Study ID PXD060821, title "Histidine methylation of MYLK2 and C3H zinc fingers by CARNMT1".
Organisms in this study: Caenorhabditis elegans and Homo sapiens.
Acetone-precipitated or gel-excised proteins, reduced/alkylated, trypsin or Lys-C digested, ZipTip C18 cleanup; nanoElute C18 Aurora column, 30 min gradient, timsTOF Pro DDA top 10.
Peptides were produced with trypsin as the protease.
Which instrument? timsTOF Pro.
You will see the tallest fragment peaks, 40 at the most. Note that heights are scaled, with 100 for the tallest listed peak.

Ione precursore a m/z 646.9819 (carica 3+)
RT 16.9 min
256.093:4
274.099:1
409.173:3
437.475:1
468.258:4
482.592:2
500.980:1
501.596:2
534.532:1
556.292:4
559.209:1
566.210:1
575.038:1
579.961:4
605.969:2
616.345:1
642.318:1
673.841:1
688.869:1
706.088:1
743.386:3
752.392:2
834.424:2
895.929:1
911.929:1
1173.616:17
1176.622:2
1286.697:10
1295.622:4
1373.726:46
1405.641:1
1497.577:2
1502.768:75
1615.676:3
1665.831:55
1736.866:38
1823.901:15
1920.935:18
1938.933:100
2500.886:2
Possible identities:
1) DSAYQ[Deamidated]SITHYRPVSASR (99%)
Molecular formula: C83H127N25O29 | Theoretical neutral mass: 1937.9232 Da | Precursor error: +0.4 ppm | Intensity explained: 84% | Backbone bonds with an ion: 9 of 16 | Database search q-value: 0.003 | From protein: Emerin (EMD, P50402) | Organism: Homo sapiens | Precursor neutral mass: 1937.924 Da
Peaks accounted for:
1938.933: parent
1502.768: y13
1665.831: y14
1373.726: y12
1736.866: y15
1173.616: y10
1823.901: y16
1286.697: y11
256.093: b3-H2O
468.258: y8^2
616.345: y6
274.099: b3
566.210: b5